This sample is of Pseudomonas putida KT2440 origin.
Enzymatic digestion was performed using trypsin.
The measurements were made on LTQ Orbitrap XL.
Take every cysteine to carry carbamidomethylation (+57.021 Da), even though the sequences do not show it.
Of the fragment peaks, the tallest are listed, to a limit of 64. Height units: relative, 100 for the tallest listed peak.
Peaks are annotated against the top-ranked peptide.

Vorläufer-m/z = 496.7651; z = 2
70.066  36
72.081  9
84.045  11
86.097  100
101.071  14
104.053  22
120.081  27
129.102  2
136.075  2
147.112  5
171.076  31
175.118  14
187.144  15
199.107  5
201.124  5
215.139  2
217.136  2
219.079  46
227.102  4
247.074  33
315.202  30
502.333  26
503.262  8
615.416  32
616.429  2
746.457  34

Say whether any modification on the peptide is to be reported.
None.

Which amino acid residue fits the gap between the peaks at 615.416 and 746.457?
The gap equals 131.041 and corresponds to methionine (M), which has a residue mass of 131.040.

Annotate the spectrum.
imm L/I = 86.097, a2 = 219.079, y6 = 746.457, b2 = 247.074, y5 = 615.416, y4 = 502.333, imm M = 104.053, LT-CO internal = 187.144, y1 = 175.118, LT internal = 215.139

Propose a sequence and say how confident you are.
DMMLTILR (confidence 98%)

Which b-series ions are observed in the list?
b2.

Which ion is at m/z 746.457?
m/z 746.457 is due to y6, that is, the last 6 residues (MLTILR), charge 1+.

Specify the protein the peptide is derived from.
AMP nucleosidase (PP_1631, Q88ME2), residues 42 to 49.